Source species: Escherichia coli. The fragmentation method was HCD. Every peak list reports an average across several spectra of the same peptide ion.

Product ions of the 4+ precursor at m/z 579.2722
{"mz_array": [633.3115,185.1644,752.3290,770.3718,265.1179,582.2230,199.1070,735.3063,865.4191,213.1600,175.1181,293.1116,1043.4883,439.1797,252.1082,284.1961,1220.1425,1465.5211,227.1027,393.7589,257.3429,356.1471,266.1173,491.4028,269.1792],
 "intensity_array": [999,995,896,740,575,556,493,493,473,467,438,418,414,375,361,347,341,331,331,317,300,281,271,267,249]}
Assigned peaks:
ion	m/z
y1 +R	175.1181
y5	633.3115
y6 +H	770.3718
y8 +SW	1043.4883
b2 +NH	252.1082
b7-H2O	735.3063
internal-LGI	284.1961
Assignment: NHEN[Deamidated]SLGIYELSWHQAMQR (high) / N[Deamidated]HENSLGIYELSWHQAMQR (very low)
Modifications: deamidation on N4
Elemental formula: C100H148N30O32S
Theoretical neutral mass: 2313.0597 Da
Protein: D-2-hydroxyglutarate dehydrogenase (ydiJ, P77748)